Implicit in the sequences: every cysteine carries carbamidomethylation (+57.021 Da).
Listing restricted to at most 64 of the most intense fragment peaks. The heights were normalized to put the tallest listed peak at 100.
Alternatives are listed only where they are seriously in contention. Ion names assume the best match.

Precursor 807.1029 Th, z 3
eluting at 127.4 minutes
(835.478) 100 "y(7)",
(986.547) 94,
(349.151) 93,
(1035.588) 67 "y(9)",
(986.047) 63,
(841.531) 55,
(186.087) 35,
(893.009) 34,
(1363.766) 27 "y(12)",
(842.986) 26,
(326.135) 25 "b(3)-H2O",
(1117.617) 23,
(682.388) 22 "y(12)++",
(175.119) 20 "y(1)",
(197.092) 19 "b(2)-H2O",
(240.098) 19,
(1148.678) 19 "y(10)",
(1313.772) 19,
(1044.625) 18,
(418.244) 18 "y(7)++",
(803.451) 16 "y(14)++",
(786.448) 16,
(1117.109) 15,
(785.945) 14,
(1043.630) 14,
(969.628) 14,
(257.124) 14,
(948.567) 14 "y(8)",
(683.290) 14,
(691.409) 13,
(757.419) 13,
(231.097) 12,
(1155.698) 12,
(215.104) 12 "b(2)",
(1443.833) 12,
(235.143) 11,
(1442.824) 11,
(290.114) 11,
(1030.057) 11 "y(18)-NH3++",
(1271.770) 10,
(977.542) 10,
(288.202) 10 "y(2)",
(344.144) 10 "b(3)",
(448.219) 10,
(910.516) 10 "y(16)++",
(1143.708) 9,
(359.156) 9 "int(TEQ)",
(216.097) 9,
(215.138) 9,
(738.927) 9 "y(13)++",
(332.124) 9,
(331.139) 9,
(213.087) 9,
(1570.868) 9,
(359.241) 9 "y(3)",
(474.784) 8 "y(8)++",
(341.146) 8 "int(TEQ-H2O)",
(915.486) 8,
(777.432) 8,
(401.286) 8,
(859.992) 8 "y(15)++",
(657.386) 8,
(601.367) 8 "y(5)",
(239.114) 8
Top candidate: (+42.01)-ATEQQTIEISQLSLPHLEALR
Confidence: 0.99
Modifications: acetylation on the N-terminus
Bond coverage: 15 of 20
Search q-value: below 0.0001
Precursor neutral mass: 2418.287 Da

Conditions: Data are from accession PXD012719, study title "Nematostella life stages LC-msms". Organism(s): Nematostella vectensis. Digest: trypsin. The measurements used Q Exactive as the mass spectrometer and HCD for fragmentation.